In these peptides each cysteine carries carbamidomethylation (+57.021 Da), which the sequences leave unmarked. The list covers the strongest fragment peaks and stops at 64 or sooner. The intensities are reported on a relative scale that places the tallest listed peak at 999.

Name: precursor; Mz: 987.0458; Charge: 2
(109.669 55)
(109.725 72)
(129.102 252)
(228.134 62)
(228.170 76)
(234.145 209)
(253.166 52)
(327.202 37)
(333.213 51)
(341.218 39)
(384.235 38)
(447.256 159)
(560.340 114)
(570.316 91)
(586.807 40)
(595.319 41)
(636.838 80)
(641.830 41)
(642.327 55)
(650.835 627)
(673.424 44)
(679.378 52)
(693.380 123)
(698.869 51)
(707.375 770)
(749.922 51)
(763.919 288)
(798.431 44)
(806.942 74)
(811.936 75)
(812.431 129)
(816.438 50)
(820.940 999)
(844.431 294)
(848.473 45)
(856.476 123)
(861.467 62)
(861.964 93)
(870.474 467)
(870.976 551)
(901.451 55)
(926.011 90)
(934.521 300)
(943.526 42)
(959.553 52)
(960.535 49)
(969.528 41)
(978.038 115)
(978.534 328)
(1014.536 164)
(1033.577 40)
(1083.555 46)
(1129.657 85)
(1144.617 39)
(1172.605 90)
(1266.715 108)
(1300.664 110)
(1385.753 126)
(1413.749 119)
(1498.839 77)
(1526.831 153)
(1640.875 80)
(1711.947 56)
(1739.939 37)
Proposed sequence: LRNWHHGLSAQILNVKS (high, 99%)
PTMs: none | Chemical formula: C88H141N29O23 | Theoretical neutral mass: 1972.0755 Da | Intensity explained: 89% | Taxon: Homo sapiens | Precursor neutral mass: 1972.077 Da | Order taken from the database: L1-N3, S9-A10
Labelled peaks: 234.145 y2, 333.213 y3, 447.256 y4, 560.340 y5, 673.424 y6, 959.553 y9, 1129.657 y11, 1266.715 y12, 384.235 b3, 570.316 b4, 707.375 b5, 844.431 b6, 901.451 b7, 1014.536 b8, 1172.605 b10, 586.807 b10++, 1300.664 b11, 650.835 b11++, 1413.749 b12, 1526.831 b13, 763.919 b13++, 1640.875 b14, 820.940 b14++, 1739.939 b15, 870.474 b15++, 934.521 b16++, 1385.753 y13-H2O, 693.380 y13-H2O++, 253.166 b2-NH3, 1083.555 b9-H2O, 641.830 b11-H2O++, 642.327 b11-NH3++, 698.869 b12-NH3++, 811.936 b14-H2O++, 812.431 b14-NH3++, 861.467 b15-H2O++, 861.964 b15-NH3++, 926.011 b16-NH3++, 679.378 a5, 816.438 a6, 1144.617 a10, 1498.839 a13, 1711.947 a15, 978.038 precursor-H2O++, 978.534 precursor-NH3++, 228.134 internal LN, 228.170 internal VK, 327.202 internal LNV, 341.218 internal ILN, 870.976 b15++ isotope

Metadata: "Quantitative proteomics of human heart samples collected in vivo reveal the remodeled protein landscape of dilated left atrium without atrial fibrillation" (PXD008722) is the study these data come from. The sample was taken from Homo sapiens. Experimental condition: material: right atrium biopsy; clinical group: mitral valve regurgitation; fraction: 6. Proteins were proteolysed with trypsin. Fragmentation by HCD; spectra measured on Q Exactive.